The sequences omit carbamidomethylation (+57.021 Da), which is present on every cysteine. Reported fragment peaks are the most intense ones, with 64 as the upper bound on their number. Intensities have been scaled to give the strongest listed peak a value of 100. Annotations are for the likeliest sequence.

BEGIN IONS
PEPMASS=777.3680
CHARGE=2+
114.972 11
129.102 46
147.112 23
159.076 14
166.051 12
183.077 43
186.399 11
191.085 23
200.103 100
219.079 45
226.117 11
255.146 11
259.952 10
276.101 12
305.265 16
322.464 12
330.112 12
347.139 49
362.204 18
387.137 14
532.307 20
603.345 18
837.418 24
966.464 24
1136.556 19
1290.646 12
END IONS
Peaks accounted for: 147.112: y1+ +K, 362.204: y3+ +TN, 532.307: y5+ +GL, 603.345: y6+ +A, 837.418: y8+ +AM(diox), 966.464: y9+ +E, 1136.556: y11+ +GL, 200.103: b2+ +AQ, 347.139: b3+ +M(ox), 129.102: y1-H2O+, 183.077: b2-NH3+, 330.112: b3-NH3+, 191.085: int(M(ox)A-CO), 219.079: int(M(ox)A), 276.101: int(QM(ox))
Proposed peptides:
- AQM(ox)AGLEAM(diox)AGLTNK [90%]
Modifications: oxidation on M3 and dioxidation on M9; Monoisotopic mass: 1552.7225 Da; Error: -0.7 ppm; Protein: Phasin (phaP2, Q7WXD2); Precursor neutral mass: 1552.721 Da; Order not shown by the fragments: A1-Q2, G5-L6, A8-M9, G11-L12, T13-N14

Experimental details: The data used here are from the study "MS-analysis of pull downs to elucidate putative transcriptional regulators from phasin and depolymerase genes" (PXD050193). The sample was obtained from Cupriavidus necator H16. Protease used: trypsin. Instrument = Q Exactive HF. Note that fragments of known charge are reported as if singly charged.